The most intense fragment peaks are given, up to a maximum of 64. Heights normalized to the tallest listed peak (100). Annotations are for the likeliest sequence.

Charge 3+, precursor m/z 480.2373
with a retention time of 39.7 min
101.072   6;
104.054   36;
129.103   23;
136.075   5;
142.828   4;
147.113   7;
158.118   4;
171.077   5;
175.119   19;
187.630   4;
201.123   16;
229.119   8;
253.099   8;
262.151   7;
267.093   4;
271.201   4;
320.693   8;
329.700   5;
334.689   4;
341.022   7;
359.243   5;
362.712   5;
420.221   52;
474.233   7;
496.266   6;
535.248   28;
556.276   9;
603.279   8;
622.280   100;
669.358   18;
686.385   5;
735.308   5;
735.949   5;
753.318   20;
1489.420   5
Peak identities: y_1 +R = 175.119, y_2 +S = 262.151, y_4 +GT = 420.221, y_5 +D = 535.248, y_6 +S = 622.280, y_7 +M = 753.318, b_6 = 686.385, y_7-H2O = 735.308, b_5-NH3 = 556.276, b_6-NH3 = 669.358, b_6-H2O(2+) = 334.689, a_1 = 101.072, parent-H2O(3+) = 474.233, imm. M = 104.054
Ranking:
1. QSKTQLMSDGTSR (prob. 99%)
Formula: C56H99N19O23S; Bonds covered: 6 of 12; Source protein: Alcohol dehydrogenase 6 (ADH6, P28332); Location: 118-130; Taxon: Homo sapiens; Measured neutral mass: 1437.690 Da

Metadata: The specimen is from Homo sapiens. The sample: method: Q Exactive, LC-MS/MS. Proteins were subjected to digestion with trypsin. Method used for fragmentation: HCD.